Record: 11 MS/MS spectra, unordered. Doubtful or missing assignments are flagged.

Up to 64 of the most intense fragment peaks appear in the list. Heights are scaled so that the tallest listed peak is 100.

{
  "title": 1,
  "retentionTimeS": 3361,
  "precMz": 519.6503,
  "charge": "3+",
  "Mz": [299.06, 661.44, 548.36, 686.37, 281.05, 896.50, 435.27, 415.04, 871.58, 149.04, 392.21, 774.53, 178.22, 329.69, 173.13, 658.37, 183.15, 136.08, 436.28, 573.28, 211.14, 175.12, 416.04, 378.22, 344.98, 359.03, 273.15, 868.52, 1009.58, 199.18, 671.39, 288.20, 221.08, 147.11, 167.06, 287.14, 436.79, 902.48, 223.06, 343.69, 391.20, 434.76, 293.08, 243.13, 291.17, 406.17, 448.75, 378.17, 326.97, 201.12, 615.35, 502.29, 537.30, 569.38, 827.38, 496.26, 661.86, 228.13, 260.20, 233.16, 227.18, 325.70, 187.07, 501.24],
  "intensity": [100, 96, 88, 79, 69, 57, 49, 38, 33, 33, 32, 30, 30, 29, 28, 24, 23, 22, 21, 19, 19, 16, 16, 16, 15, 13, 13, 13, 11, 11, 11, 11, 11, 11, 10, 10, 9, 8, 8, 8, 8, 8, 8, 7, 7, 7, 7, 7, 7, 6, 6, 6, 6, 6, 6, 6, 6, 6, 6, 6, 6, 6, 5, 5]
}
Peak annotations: 661.44 [y5] | 548.36 [y4] | 686.37 [b5] | 896.50 [b7] | 435.27 [y3] | 871.58 [y7] | 392.21 [b6²⁺] | 774.53 [y6] | 658.37 [a5] | 183.15 [LP-CO internal] | 573.28 [b4] | 211.14 [LP internal] | 175.12 [y1] | 1009.58 [b8] | 199.18 [LI-CO internal] | 288.20 [y2] | 287.14 [b4²⁺] | 343.69 [b5²⁺] | 448.75 [b7²⁺] | 227.18 [LI internal]
Plausible peptides: {"LRE[+14.0157]C[+57.0215]LPLIIFLR": "50%", "LR[+14.0157]EC[+57.0215]LPLIIFLR": "40%"}
Same sequence; the site is what is uncertain.

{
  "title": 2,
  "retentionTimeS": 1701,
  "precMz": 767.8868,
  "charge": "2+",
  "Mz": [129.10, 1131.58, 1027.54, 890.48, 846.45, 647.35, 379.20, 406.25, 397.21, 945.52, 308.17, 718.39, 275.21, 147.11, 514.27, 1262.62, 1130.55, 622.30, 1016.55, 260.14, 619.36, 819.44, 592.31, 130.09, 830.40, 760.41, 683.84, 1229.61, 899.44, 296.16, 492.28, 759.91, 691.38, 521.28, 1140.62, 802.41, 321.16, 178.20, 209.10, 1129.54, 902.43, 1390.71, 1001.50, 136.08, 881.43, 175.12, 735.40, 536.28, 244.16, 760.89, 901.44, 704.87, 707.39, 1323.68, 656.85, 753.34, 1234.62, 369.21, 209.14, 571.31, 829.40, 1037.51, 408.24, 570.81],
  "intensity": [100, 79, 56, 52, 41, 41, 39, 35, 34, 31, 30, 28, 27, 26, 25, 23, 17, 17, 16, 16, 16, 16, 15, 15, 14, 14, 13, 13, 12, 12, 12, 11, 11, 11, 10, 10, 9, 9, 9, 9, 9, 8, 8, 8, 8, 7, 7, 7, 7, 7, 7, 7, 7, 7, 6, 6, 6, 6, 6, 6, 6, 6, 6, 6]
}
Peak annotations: 129.10 [y1-H2O] | 308.17 [b3] | 147.11 [y1] | 130.09 [y1-NH3] | 321.16 [y2] | 136.08 [Imm-Y] | 536.28 [b5]
Plausible peptides: {"VAHVEVAPFYTC[+71.0371]K": "40%"}

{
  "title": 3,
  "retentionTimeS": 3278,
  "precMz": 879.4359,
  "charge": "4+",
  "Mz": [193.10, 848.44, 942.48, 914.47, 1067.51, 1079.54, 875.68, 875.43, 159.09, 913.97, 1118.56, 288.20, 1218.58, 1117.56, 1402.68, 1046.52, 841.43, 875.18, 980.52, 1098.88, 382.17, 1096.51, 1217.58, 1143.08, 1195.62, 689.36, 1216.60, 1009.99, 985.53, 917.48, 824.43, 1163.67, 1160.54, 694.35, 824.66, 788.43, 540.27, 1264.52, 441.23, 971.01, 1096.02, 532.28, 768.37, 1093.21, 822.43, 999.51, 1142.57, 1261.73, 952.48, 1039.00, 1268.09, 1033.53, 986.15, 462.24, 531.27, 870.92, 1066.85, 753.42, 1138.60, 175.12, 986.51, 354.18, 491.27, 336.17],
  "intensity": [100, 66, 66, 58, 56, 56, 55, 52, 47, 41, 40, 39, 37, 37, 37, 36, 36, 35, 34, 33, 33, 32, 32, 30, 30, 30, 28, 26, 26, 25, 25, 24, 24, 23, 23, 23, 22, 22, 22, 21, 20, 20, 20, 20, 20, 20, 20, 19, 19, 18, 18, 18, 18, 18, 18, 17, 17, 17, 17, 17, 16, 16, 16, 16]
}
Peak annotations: 848.44 [b16²⁺] | 942.48 [b27³⁺] | 914.47 [b17²⁺ M+1] | 913.97 [b17²⁺] | 1118.56 [y11 M+1] | 1117.56 [y11] | 1046.52 [y10] | 1143.08 [b22²⁺ M+1] | 689.36 [y7] | 917.48 [y9] | 788.43 [y8] | 1142.57 [b22²⁺] | 1033.53 [b20-H2O²⁺] | 462.24 [y5]
Plausible peptides: {"TIGTKPVAHIDQFTADMLGSAELAEEVNLNGSGK picked at isotope +1": "60%", "TIGTKPVAHIDQ[+0.9840]FTADMLGSAELAEEVNLNGSGK": "5%"}
Either deamidation, or the instrument picked a heavier isotope.

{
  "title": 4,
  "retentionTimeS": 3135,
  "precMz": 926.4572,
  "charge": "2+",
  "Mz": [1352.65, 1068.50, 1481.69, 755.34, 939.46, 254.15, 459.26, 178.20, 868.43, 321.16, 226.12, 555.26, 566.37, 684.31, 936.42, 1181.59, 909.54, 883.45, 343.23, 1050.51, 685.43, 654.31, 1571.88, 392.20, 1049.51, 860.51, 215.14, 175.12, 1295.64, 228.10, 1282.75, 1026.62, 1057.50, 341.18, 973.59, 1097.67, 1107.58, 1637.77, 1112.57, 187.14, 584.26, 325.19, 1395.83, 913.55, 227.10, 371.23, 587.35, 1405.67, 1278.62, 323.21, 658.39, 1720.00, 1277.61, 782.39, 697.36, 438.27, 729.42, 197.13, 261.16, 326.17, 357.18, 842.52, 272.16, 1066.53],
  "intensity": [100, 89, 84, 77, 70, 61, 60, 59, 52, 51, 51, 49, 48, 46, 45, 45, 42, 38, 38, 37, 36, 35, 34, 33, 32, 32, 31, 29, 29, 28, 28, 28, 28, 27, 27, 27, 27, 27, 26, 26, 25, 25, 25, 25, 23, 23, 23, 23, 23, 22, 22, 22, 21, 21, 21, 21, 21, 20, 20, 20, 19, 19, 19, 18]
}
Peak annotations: 1352.65 [y12] | 1068.50 [y9] | 1481.69 [y13] | 755.34 [y6] | 939.46 [y8] | 254.15 [b3-H2O] | 868.43 [y7] | 321.16 [y2] | 555.26 [y4] | 684.31 [y5] | 1181.59 [y10] | 343.23 [a4] | 654.31 [b7-NH3] | 392.20 [y3] | 215.14 [b2] | 1295.64 [y11] | 187.14 [a2] | 371.23 [b4] | 1278.62 [y11-H2O M+1] | 1277.61 [y11-H2O] | 197.13 [b2-H2O] | 357.18 [NLE internal] | 272.16 [b3]
Plausible peptides: {"LTGVEGNLEALAEYAC[+71.0371]K": "75%"}

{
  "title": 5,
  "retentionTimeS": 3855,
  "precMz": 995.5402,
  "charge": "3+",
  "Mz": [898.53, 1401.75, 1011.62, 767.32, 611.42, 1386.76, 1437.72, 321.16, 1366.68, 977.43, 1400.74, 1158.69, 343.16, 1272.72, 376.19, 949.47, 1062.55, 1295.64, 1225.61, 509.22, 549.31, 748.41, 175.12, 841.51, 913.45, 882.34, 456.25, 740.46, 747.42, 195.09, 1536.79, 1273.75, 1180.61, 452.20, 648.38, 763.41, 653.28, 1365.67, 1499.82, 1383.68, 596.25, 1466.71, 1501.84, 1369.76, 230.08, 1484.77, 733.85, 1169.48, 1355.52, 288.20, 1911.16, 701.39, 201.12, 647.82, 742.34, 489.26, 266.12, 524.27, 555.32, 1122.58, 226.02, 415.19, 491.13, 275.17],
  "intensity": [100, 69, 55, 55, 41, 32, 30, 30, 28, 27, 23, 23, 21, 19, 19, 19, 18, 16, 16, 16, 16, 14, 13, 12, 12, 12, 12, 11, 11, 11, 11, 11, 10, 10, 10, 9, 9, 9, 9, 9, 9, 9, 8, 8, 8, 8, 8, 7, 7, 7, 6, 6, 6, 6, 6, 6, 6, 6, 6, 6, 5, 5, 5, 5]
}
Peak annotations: 898.53 [y8] | 1011.62 [y9] | 611.42 [y5] | 1386.76 [y12] | 1366.68 [b14-H2O M+1] | 1158.69 [y10] | 1272.72 [y11] | 949.47 [b10] | 1062.55 [b11] | 1225.61 [b12] | 549.31 [b6] | 175.12 [y1] | 841.51 [y7] | 913.45 [b18²⁺] | 740.46 [y6] | 195.09 [b2] | 648.38 [b7] | 763.41 [b8] | 1365.67 [b14-H2O] | 1383.68 [b14] | 1466.71 [b15-H2O] | 1369.76 [y12-NH3] | 1484.77 [b15] | 733.85 [b15-H2O²⁺] | 288.20 [y2] | 647.82 [b13-H2O²⁺] | 266.12 [b3] | 1122.58 [b22²⁺]
Plausible peptides: {"GHAGLLVDGELYSATLNNFLGTEPIILR picked at isotope +1": "99%"}
Elemental formula: C135H215N35O41
Cleavages seen: 20 of 27

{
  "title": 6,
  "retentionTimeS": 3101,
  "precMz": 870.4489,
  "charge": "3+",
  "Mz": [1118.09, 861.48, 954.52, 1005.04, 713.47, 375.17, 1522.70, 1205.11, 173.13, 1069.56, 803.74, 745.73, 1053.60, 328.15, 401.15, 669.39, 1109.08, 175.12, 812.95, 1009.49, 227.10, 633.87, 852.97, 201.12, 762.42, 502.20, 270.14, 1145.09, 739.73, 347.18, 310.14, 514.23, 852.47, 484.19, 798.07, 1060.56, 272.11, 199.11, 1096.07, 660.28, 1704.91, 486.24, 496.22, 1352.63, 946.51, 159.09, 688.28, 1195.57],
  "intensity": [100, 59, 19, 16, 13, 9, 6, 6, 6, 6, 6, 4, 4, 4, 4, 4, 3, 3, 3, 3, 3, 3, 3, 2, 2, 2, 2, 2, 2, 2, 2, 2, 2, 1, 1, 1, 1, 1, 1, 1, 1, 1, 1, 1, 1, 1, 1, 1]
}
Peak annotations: 1118.09 [y20²⁺] | 861.48 [y16²⁺] | 954.52 [y17²⁺] | 1005.04 [y18²⁺] | 713.47 [y7] | 375.17 [b3] | 1205.11 [y21²⁺] | 173.13 [a2] | 1069.56 [y19²⁺] | 803.74 [y21³⁺] | 745.73 [y20³⁺] | 1053.60 [y10] | 328.15 [PET internal] | 401.15 [C[+71.0371]PE internal] | 669.39 [y13²⁺] | 1109.08 [y20-H2O²⁺] | 175.12 [y1] | 812.95 [y15²⁺] | 227.10 [PE internal] | 633.87 [y12²⁺] | 852.97 [y16-NH3²⁺] | 201.12 [b2] | 762.42 [y14²⁺] | 502.20 [C[+71.0371]PET internal] | 347.18 [a3] | 310.14 [PET-H2O internal] | 514.23 [LC[+71.0371]PE internal] | 852.47 [y16-H2O²⁺] | 1060.56 [y19-H2O²⁺] | 272.11 [C[+71.0371]P internal] | 199.11 [PT internal] | 1704.91 [y16-NH3] | 486.24 [TWPT internal] | 159.09 [Imm-W]
Plausible peptides: {"SLC[+71.0371]PETWPTWAGRPQDGVAVLVR": "90%"}
Elemental formula: C117H181N33O33S
Cleavages seen: 13 of 22

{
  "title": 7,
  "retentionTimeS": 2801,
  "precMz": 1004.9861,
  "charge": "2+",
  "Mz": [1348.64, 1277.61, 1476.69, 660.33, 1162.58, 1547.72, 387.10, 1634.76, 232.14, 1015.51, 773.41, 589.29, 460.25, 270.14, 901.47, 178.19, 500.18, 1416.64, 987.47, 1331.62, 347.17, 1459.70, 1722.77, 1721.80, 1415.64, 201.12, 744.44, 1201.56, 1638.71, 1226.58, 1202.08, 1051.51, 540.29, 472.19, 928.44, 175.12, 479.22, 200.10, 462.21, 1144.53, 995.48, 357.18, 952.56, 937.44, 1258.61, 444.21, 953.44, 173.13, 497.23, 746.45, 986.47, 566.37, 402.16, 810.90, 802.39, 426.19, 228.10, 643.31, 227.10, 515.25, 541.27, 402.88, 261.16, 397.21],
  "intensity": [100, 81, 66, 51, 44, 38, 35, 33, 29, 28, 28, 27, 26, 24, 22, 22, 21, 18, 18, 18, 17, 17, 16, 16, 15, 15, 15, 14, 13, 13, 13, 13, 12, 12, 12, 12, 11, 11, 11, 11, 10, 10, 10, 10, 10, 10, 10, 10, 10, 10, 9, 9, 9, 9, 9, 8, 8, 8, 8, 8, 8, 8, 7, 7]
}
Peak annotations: 1348.64 [y11] | 1277.61 [y10] | 1476.69 [y12] | 660.33 [y5] | 1162.58 [y9] | 1547.72 [y13] | 1634.76 [y14] | 1015.51 [y8] | 773.41 [y6] | 589.29 [y4] | 460.25 [y3] | 270.14 [b3-H2O] | 901.47 [y7] | 1331.62 [b13-H2O] | 347.17 [y2] | 1721.80 [y15] | 201.12 [SL internal] | 175.12 [y1] | 200.10 [AQ internal] | 357.18 [b4-H2O] | 444.21 [b5-H2O] | 173.13 [SL-CO internal] | 643.31 [b7-H2O] | 515.25 [b6-H2O]
Plausible peptides: {"SSLSSAQADFNQLAELD[+57.0215]R": "70%"}

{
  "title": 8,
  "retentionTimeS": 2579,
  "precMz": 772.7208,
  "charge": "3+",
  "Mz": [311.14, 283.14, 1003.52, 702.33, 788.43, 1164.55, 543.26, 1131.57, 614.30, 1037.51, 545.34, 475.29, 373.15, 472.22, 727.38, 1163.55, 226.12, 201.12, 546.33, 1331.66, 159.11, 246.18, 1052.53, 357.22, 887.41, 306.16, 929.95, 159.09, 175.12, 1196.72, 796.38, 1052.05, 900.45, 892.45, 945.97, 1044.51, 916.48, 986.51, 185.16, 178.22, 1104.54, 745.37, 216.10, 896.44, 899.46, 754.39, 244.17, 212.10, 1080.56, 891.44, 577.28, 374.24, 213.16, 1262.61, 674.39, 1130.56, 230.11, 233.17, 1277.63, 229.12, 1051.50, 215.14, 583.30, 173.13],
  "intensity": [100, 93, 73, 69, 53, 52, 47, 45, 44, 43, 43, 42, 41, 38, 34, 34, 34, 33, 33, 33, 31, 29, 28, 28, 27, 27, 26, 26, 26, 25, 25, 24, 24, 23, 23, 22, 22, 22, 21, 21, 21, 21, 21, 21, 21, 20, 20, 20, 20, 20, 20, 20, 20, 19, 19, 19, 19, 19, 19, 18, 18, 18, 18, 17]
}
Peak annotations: 357.22 [b3] | 306.16 [y2] | 175.12 [y1] | 900.45 [y8-H2O] | 1044.51 [y18²⁺] | 1104.54 [y10] | 577.28 [y5]
Plausible peptides: {"VKETPQFLHMGEIIDGVDMR picked at isotope +1": "35%", "VKETPQ[+0.9840]FLHMGEIIDGVDMR": "10%"}
Either deamidation, or the instrument picked a heavier isotope.

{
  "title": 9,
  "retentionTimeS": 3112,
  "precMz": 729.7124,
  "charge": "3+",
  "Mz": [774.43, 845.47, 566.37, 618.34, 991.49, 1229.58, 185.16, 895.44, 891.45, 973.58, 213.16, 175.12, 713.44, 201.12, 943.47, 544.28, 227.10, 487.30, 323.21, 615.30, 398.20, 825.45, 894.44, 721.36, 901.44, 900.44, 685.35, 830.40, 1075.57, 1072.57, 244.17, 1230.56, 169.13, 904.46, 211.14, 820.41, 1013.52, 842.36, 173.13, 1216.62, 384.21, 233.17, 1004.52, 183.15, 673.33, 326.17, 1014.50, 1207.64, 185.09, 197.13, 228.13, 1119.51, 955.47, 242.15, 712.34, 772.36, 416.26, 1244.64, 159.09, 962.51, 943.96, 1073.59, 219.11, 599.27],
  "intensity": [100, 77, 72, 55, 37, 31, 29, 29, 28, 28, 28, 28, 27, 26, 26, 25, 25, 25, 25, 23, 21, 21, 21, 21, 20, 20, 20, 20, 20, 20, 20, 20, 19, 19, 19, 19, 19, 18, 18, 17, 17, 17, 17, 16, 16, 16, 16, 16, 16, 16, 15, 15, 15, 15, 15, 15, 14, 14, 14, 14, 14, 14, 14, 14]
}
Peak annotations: 774.43 [y7] | 845.47 [y8] | 618.34 [y5] | 1229.58 [b11] | 185.16 [a2] | 213.16 [b2] | 175.12 [y1] | 943.47 [b8] | 487.30 [y4] | 830.40 [b7] | 820.41 [y15-H2O²⁺] | 228.13 [AGV internal] | 242.15 [LAG internal] | 416.26 [y3] | 1244.64 [y12] | 1073.59 [y10]
Plausible peptides: {"VIESTQD[+57.0215]LGNDLAGVMALQR": "20%", "VIE[+57.0215]STQDLGNDLAGVMALQR": "15%"}
Same sequence; the site is what is uncertain.

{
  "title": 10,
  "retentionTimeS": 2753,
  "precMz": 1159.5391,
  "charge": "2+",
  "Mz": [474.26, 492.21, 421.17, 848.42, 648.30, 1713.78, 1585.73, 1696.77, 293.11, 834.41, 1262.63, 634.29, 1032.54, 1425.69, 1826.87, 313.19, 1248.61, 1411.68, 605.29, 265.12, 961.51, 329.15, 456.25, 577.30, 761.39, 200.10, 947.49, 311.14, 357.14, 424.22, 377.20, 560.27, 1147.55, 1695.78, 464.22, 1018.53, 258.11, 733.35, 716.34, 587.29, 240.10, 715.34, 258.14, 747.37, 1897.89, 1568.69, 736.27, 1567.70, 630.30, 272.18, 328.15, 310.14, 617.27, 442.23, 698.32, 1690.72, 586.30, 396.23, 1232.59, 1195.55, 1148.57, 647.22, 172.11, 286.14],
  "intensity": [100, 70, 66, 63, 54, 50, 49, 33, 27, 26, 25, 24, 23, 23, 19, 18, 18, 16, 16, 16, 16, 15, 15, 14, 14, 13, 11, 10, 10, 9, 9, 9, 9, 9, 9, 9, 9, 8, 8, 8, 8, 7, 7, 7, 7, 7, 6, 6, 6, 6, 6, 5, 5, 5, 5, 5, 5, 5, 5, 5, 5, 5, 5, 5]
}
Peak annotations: 474.26 [y4] | 492.21 [b4] | 421.17 [b3] | 1713.78 [y14] | 1585.73 [y13] | 1696.77 [y14-NH3] | 293.11 [b2] | 834.41 [y7] | 634.29 [y5] | 1826.87 [y15] | 313.19 [QAI internal] | 1248.61 [y11] | 1411.68 [y12] | 605.29 [b5] | 265.12 [a2] | 329.15 [EQA internal] | 456.25 [y4-H2O] | 577.30 [a5] | 200.10 [QA internal] | 947.49 [y8] | 311.14 [EQA-H2O internal] | 377.20 [y3] | 1695.78 [y14-H2O] | 464.22 [a4] | 1018.53 [y9] | 258.11 [EQ internal] | 733.35 [b6] | 587.29 [b5-H2O] | 240.10 [EQ-H2O internal] | 715.34 [b6-H2O] | 258.14 [y2-H2O] | 747.37 [y6] | 1897.89 [y16] | 1568.69 [y13-NH3] | 1567.70 [y13-H2O] | 328.15 [PTE internal] | 310.14 [PTE-H2O internal] | 442.23 [EQAI internal] | 172.11 [QA-CO internal]
Plausible peptides: {"YEQAIQC[+71.0371]YTEAISLC[+57.0215]PTEK": "90%"}
Elemental formula: C100H156N24O35S2
Cleavages seen: 14 of 18

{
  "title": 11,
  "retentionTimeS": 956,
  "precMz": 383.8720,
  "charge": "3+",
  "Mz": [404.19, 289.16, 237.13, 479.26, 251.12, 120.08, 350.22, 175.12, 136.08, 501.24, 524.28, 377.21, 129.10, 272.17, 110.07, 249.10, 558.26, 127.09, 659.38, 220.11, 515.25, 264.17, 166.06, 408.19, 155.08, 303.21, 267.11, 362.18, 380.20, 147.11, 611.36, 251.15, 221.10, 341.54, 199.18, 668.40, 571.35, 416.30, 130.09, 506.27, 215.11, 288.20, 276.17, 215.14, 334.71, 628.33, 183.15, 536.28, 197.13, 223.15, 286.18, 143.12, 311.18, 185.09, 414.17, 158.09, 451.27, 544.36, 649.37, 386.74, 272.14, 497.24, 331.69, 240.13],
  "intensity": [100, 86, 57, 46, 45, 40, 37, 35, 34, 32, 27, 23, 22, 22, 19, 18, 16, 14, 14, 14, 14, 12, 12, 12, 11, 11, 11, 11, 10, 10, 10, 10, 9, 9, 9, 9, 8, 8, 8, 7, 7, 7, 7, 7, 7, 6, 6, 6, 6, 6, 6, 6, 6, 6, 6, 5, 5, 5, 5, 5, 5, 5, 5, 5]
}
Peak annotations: none made
Plausible peptides: no confident match

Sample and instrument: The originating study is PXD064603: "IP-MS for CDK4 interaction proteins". Source species: Homo sapiens. enzyme=trypsin. Fragmentation: HCD; instrument: Orbitrap Fusion Lumos.